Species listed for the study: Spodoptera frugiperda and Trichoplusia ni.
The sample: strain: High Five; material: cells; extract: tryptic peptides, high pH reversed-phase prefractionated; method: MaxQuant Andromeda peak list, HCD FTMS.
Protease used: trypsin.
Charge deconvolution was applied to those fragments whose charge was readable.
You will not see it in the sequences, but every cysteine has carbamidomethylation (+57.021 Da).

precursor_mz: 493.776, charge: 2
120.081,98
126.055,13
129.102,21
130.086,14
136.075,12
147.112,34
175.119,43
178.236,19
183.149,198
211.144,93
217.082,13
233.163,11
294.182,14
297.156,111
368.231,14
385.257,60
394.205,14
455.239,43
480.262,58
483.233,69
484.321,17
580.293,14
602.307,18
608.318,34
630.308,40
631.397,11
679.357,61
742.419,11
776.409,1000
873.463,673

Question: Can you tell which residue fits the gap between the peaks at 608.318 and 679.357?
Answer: Here the gap is 71.039, a match for alanine (A) with its residue mass of 71.037.

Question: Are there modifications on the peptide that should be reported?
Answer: No, none to report.

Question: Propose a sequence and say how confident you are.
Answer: LPPAQWFK, confident, 99%

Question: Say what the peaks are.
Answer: y1 +K at 147.112 | y2 +F at 294.182 | y3 +W at 480.262 | y4 +Q at 608.318 | y5 +A at 679.357 | y6 +P at 776.409 | y7 +P at 873.463 | b2 +LP at 211.144 | y1-H2O at 129.102 | y1-NH3 at 130.086 | a2 at 183.149 | int PAQ at 297.156 | int PAQW at 483.233 | int PAQWF at 630.308 | immonium F at 120.081

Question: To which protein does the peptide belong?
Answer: SFRICE_002992 (SFRICE_002992, A0A2H1VNZ5, Spodoptera frugiperda), residues 47 to 54; number of other genes with the same peptide: 2.

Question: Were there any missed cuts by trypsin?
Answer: No.